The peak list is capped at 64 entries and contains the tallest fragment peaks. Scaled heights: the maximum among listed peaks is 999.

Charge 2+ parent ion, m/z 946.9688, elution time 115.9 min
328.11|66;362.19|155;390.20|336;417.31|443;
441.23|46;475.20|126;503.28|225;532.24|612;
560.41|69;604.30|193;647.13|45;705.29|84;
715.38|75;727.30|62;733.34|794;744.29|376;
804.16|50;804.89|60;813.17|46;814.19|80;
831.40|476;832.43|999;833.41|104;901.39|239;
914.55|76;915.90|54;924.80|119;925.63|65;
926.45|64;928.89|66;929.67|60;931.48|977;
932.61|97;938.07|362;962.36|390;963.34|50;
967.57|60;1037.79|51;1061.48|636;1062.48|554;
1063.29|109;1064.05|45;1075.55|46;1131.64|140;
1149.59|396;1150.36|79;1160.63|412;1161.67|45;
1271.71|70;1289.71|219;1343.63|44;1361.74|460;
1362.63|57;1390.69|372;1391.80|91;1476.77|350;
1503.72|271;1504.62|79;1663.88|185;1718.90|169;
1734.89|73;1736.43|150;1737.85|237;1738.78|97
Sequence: [+229.1629]-C[+57.0215]LTEVVMSPDDLER
Probability correct: 99%
Molecular formula: C76[13C]4H134N19[15N]O28S2
Calculated mass: 1891.9222 Da
Precursor mass error: +0.4 ppm
From protein: Coatomer subunit beta (PAPYR_2611, A0ABQ8US33)
Location: 633-646
Protein's organism: Paratrimastix pyriformis
Order taken from the database: P9-D10, L12-E13
Fragment annotation: 832.43 (b5) | 931.48 (b6) | 733.34 (b4) | 1061.48 (y9) | 532.24 (y4) | 831.40 (y7) | 1361.74 (b10) | 417.31 (y3) | 1160.63 (y10) | 1149.59 (b8) | 962.36 (y8) | 744.29 (y6) | 1390.69 (y12) | 938.07 (precursor-H2O 2+) | 1476.77 (b11) | 390.20 (b1) | 1503.72 (y13) | 503.28 (b2) | 1289.71 (y11) | 604.30 (b3) | 1718.90 (b13) | 362.19 (a1) | 1131.64 (b8-H2O) | 475.20 (a2) | 833.41 (b5 isotope) | 932.61 (b6 isotope) | 1391.80 (y12 isotope) | 705.29 (a4) | 1504.62 (y13 isotope) | 914.55 (b6-NH3) | 715.38 (b4-H2O) | 1271.71 (y11-H2O) | 727.30 (y6-NH3) | 1362.63 (b10 isotope) | 963.34 (y8 isotope) | 1161.67 (y10 isotope) | 1343.63 (b10-H2O)

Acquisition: Species: Paratrimastix pyriformis. Recorded for this sample: material: cells; tmt channels: differential centrifugation subcellular fractions (LOPIT). Enzyme used for proteolysis: trypsin. The instrument was Orbitrap Fusion, and the fragmentation method was CID. Fragments were measured at unit resolution, so match them within 0.5 m/z.